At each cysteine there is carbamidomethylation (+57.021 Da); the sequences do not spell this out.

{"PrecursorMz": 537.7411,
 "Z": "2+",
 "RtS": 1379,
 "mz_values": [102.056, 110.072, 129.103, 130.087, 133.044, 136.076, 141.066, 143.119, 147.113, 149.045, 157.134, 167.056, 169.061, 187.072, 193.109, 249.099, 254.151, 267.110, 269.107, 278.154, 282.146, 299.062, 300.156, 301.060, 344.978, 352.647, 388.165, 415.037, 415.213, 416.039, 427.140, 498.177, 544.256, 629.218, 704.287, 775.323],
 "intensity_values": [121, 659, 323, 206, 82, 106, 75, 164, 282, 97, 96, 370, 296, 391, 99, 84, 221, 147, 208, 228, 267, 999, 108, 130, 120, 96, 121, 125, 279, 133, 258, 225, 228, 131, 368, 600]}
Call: EGLACEHMK
Chance of being right: 99%
Formula: C43H71N13O15S2
Matched intensity: 66%
Cleavages seen: 7 of 8
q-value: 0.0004
Order taken from the database: E1-G2
What each peak is: 102.06: a1 | 110.07: immonium H | 129.10: y1-H2O | 130.09: y1-NH3 | 133.04: immonium C(cam) | 147.11: y1 | 169.06: b2-H2O | 187.07: b2 | 249.10: int(EH-H2O) | 267.11: int(EH) | 269.11: int(HM) | 278.15: y2 | 282.15: b3-H2O | 300.16: b3 | 352.65: y5^2 | 388.17: y6^2 | 415.21: y3 | 427.14: int(CEH) | 498.18: int(ACEH) | 544.26: y4 | 704.29: y5 | 775.32: y6

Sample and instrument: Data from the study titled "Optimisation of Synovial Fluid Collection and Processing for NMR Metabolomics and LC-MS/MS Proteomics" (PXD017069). Species: Equus caballus. Methodological study optimising the collection and processing of equine synovial fluid for NMR metabolomics and LC-MS/MS proteomics. The proteomics part tests reproducibility of native synovial fluid digestion versus ProteoMiner bead enrichment, on-bead digestion, and the addition of a Lys-C pre-digestion step before trypsin, with replicate digests. Sample conditions: material: synovial fluid; digestion: Lys-C then trypsin. Proteins were proteolysed with trypsin. Run on Q Exactive.